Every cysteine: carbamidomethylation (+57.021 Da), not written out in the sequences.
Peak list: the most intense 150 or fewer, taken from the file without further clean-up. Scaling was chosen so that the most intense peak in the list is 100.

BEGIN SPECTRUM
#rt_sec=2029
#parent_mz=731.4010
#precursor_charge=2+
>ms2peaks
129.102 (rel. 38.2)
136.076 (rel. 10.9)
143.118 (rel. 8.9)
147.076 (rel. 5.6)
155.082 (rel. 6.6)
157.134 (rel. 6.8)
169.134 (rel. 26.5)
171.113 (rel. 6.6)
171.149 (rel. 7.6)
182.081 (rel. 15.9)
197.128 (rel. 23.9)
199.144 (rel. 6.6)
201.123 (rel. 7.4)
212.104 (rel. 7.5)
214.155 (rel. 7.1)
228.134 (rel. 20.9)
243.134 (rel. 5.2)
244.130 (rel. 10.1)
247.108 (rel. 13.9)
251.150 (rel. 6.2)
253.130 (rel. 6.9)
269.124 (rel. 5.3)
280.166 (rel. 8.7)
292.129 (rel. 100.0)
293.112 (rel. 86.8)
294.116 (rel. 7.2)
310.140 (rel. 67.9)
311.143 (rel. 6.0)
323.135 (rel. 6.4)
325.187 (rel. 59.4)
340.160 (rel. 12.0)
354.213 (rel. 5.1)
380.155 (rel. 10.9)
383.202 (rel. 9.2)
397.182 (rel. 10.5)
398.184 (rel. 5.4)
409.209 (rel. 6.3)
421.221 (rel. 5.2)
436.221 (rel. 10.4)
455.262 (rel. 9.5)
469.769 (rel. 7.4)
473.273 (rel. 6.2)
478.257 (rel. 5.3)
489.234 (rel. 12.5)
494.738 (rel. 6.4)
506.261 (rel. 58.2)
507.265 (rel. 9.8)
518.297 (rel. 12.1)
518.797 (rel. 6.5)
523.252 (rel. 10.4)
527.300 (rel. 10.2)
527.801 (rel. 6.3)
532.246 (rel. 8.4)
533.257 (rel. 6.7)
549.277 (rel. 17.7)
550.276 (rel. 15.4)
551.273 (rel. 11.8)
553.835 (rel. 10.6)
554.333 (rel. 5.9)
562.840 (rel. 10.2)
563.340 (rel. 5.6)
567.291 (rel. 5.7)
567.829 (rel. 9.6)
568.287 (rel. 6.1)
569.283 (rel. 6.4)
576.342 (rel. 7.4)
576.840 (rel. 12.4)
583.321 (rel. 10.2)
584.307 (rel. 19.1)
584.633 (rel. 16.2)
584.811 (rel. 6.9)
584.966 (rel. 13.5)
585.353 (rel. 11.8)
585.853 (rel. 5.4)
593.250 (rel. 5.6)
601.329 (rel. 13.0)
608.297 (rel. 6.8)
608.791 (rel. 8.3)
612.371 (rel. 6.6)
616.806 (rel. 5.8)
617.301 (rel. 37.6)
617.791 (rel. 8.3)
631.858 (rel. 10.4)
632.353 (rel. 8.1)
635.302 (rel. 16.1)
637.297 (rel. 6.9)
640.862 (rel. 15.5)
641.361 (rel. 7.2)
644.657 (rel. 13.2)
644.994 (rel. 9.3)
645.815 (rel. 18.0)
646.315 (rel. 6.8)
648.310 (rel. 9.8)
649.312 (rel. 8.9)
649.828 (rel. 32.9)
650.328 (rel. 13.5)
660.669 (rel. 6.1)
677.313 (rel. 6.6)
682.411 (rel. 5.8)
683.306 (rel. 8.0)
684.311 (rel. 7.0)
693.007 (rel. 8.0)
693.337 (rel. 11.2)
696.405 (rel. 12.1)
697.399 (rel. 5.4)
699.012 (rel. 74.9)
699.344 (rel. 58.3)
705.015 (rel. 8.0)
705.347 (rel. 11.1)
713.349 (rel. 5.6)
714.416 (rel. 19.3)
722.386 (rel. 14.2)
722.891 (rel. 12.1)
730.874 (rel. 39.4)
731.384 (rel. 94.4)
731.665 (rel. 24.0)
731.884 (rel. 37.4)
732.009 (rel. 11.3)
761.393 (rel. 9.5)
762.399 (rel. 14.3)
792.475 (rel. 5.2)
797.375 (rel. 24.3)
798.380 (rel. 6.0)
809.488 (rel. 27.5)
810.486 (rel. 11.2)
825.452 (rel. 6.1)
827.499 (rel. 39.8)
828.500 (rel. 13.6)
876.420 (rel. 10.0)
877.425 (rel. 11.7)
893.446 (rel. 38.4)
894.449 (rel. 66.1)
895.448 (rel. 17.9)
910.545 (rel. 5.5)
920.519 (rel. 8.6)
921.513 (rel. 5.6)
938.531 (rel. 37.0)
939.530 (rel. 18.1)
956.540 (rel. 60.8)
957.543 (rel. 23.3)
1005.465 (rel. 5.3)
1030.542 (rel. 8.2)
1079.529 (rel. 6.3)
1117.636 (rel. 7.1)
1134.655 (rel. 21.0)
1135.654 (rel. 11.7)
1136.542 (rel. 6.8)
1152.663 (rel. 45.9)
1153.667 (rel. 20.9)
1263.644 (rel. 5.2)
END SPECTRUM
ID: ESKKQLIEPVQY
Confidence: 0.99
Monoisotopic mass: 1460.7875 Da
Precursor error: -0.0 ppm
Cleavages seen: 9 of 11
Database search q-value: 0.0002
From protein: Small ribosomal subunit protein uS9m (MRPS9, P82933)
Protein's organism: Homo sapiens
Neutral mass: 1460.787 Da
What each peak is: 292.13 (y2-H2O); 293.11 (y2-NH3); 310.14 (y2); 956.54 (b8); 325.19 (int(PVQ)); 506.26 (y4); 1152.66 (b10); 827.50 (b7); 938.53 (b8-H2O); 809.49 (b7-H2O); 169.13 (int(PV-CO)); 197.13 (int(PV)); 957.54 (b8 isotope); 1134.66 (b10-H2O); 228.13 (int(VQ)); 1153.67 (b10 isotope); 714.42 (b6); 584.31 (b5-NH3); 939.53 (b8-H2O isotope); 635.30 (y5); 182.08 (y1); 640.86 (b11++); 828.50 (b7 isotope); 601.33 (b5); 489.23 (y4-NH3); 576.84 (b10++); 696.41 (b6-H2O); 518.30 (b9-H2O++); 1135.65 (b10-H2O isotope); 810.49 (b7-H2O isotope); 136.08 (immonium Y); 631.86 (b11-H2O++); 527.30 (b9++); 583.32 (b5-H2O); 507.27 (y4 isotope); 567.83 (b10-H2O++); 455.26 (b4-H2O); 469.77 (b8-H2O++); 294.12 (y2-NH3 isotope); 641.36 (b11++ isotope); 1117.64 (y9); 518.80 (b9-H2O++ isotope); 527.80 (b9++ isotope); 409.21 (y3); 473.27 (b4); 311.14 (y2 isotope); 243.13 (int(IE))

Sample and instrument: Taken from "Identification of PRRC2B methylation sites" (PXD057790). The sample under study is from Homo sapiens. The sample: strain: HEK 293T; extract: chymotrypsin digest. The protein sample was treated with chymotrypsin for digestion. Instrument used: Q Exactive. Fragmentation used: HCD.